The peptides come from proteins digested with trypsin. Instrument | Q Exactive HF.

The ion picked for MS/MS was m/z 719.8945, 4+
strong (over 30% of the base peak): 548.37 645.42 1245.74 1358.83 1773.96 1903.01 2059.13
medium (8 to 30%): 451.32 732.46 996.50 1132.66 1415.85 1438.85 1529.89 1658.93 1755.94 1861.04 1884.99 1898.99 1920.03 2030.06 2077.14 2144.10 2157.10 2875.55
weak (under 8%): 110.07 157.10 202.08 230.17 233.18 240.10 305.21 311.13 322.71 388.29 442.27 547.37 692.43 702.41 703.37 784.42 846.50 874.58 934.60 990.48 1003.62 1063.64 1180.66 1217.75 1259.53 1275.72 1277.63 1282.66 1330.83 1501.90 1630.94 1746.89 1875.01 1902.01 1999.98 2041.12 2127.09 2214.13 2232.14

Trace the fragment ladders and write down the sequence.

Precursor neutral mass is 2875.549 Da (m/z 719.8945, charge state 4+).

y series (read from the C-terminus; start 19.018, water plus a proton):
y1 451.32: +432.30 = K(+304.21)
y2 548.37: +97.05 = P
y3 645.42: +97.05 = P
y4 732.46: +87.04 = S
y5 846.50: +114.04 = N
Going from the last y ion to the whole peptide (MH+): 2030.06 = a gap (residues unknown)

b series from the N-terminal end, starting value H+ (1.007):
b1 442.27: +441.26 = H with the terminal +304.21
b2 874.58: +432.31 = K(+304.21)
b3 1003.62: +129.04 = E
b4 1132.66: +129.04 = E
b5 1245.74: +113.08 = L/I
b6 1358.83: +113.09 = L/I
b7 1415.85: +57.02 = G
b8 1529.89: +114.04 = N
b9 1658.93: +129.04 = E
b10 1773.96: +115.03 = D
b11 1903.01: +129.05 = E
b? 2232.14: +329.13 = a gap (residues unknown)
What is left from the last b ion to MH+ less water: 626.41 = a gap (residues unknown)

Joining the ladders at b 1903.01 and y 846.50: 128.05 = Q

The peptide matched here is [TMTpro]-HK[TMTpro]EELLGNEDEQNSPPK[TMTpro]; its mass is calculated as 2875.550 Da. The steps do not tell L from I, so the letters chosen there are not shown by the ladders.

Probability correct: 0.99
Matched peaks: 110.07 = imm(H), 202.08 = internal NS, 305.21 = intact tag, 442.27 = b(1), 451.32 = y(1), 548.37 = y(2), 645.42 = y(3), 732.46 = y(4), 846.50 = y(5), 874.58 = b(2), 1003.62 = b(3), 1132.66 = b(4), 1217.75 = a(5), 1245.74 = b(5), 1330.83 = a(6), 1358.83 = b(6), 1415.85 = b(7), 1501.90 = a(8), 1529.89 = b(8), 1630.94 = a(9), 1658.93 = b(9), 1755.94 = b(10)-H2O, 1773.96 = b(10), 1875.01 = a(11), 1884.99 = b(11)-H2O, 1903.01 = b(11), 2127.09 = b(13)-H2O, 2214.13 = b(14)-H2O, 2232.14 = b(14)